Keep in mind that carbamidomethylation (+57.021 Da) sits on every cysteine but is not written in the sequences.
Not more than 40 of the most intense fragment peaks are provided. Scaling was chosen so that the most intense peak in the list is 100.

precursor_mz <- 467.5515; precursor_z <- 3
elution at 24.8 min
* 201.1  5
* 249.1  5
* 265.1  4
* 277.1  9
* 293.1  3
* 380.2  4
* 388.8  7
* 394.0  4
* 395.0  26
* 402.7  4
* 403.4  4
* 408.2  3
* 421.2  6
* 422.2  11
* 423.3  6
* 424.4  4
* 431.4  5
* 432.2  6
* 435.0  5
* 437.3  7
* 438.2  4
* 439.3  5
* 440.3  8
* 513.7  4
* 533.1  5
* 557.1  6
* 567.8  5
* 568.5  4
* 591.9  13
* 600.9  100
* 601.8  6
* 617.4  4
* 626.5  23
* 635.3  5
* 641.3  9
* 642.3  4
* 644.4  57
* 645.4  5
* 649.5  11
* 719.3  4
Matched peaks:
600.9 → y12²⁺
644.4 → y13²⁺
395.0 → y12-H2O³⁺
591.9 → y12-H2O²⁺
432.2 → b5
533.1 → y5
201.1 → b2
513.7 → y10²⁺
719.3 → y7
Sequence: ISSSGHIGEGDADR
ID confidence: 0.99
Could also be: none found
Modifications: none
Calculated monoisotopic mass: 1399.6328 Da
Mass error: -0.1 ppm
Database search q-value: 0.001
Order not fixed by the main ion series: H6-I7, G8-E9, G10-R14

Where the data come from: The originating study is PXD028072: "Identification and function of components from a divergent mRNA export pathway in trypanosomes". The sample was taken from Trypanosoma cruzi Dm28c. Sample conditions: strain: Dm28c; treatment: pull-down bait TcSub2. Proteins were subjected to digestion with trypsin. Acquisition was done on LTQ Orbitrap XL ETD. Fragment m/z values are accurate only to about 0.5.